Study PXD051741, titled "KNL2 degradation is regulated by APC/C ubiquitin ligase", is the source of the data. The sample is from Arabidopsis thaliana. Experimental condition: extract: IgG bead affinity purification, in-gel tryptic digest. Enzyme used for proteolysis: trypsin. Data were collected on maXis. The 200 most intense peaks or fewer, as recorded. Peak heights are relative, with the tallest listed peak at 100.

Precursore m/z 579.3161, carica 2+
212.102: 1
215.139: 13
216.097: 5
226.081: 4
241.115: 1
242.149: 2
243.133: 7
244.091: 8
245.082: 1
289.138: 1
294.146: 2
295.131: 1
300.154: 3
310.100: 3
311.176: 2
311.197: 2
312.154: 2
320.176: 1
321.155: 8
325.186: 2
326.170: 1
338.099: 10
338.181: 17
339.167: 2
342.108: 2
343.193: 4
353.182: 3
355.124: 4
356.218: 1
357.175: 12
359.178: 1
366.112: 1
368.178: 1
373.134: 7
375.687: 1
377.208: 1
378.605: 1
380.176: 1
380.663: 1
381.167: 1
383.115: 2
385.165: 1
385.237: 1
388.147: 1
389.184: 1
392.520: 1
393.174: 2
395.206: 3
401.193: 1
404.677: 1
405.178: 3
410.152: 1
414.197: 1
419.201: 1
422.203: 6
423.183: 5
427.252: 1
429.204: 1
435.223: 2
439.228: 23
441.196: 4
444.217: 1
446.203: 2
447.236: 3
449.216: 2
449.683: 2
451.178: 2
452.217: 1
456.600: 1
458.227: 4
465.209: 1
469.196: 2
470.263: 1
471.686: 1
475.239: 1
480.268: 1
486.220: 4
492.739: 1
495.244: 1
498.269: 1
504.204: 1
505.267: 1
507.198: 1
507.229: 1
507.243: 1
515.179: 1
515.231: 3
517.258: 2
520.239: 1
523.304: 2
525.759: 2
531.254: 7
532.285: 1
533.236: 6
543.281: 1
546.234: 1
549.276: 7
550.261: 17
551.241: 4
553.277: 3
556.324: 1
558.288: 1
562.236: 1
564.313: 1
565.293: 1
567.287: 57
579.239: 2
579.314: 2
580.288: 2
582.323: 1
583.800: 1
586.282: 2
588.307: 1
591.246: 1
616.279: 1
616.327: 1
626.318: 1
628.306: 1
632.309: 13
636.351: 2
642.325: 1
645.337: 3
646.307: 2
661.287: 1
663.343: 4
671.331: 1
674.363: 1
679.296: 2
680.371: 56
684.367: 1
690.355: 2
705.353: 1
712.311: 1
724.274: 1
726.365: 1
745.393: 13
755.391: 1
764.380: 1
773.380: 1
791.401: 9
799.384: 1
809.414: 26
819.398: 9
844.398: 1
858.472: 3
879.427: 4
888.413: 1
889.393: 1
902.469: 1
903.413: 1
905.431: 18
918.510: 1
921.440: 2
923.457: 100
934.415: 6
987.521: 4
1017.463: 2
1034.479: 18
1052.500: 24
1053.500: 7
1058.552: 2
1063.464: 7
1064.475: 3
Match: VAELLANSNAR (confidence 0.90)
Mods: none
Elemental formula: C48H84N16O17
Intensity explained: 6%
Backbone bonds with an ion: 6 of 10
Neutral mass: 1156.618 Da
Fragment annotation:
- 300.154: b3+
- 447.236: y4+
- 579.314: p++
- 632.309: y6+
- 745.393: y7+
- 858.472: y8+
- 987.521: y9+
- 1058.552: y10+